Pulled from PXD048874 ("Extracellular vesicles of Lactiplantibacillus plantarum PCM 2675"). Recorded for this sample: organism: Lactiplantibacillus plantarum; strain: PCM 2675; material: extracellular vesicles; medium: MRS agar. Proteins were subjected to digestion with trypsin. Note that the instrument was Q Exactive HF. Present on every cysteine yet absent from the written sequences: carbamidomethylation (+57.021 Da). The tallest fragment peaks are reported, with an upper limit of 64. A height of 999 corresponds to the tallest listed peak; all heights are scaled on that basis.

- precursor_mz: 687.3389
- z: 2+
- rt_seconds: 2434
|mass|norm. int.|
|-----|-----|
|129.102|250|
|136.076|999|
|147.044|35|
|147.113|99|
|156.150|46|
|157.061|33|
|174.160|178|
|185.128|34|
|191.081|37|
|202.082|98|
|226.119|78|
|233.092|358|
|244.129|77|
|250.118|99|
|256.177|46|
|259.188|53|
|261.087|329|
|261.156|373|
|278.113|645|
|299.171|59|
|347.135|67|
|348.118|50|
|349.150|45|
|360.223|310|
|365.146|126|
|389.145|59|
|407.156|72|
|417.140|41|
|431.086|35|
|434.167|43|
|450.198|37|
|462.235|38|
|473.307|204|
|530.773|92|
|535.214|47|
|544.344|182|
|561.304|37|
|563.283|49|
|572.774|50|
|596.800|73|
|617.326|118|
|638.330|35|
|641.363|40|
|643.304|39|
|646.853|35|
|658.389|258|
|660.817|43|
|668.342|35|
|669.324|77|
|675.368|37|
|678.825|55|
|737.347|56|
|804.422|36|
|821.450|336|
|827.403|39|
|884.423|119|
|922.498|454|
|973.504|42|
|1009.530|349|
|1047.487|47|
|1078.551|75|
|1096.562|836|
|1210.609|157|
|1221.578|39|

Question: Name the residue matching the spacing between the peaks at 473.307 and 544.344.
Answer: Between the peaks lies a gap of 71.037, matching alanine (A), for which the residue mass is 71.037.

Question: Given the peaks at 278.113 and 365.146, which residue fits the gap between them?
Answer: The spacing of 87.033 matches serine (S), whose residue mass is 87.032.

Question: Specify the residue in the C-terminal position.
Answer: K (lysine).

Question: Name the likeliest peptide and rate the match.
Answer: {"YNSSTYNALVNK": "99%"}

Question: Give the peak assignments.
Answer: 147.113 -> y1; 261.156 -> y2; 360.223 -> y3; 473.307 -> y4; 544.344 -> y5; 658.389 -> y6; 821.450 -> y7; 922.498 -> y8; 1009.530 -> y9; 1096.562 -> y10; 1210.609 -> y11; 278.113 -> b2; 365.146 -> b3; 129.102 -> y1-18; 244.129 -> y2-17; 641.363 -> y6-17; 804.422 -> y7-17; 1078.551 -> y10-18; 596.800 -> y11-18^2; 261.087 -> b2-17; 347.135 -> b3-18; 348.118 -> b3-17; 434.167 -> b4-18; 535.214 -> b5-18; 250.118 -> a2; 678.825 -> precursor-17^2; 185.128 -> internal AL; 202.082 -> internal NS; 299.171 -> internal NAL; 349.150 -> internal YNA; 450.198 -> internal TYNA; 462.235 -> internal YNAL; 136.076 -> Imm-Y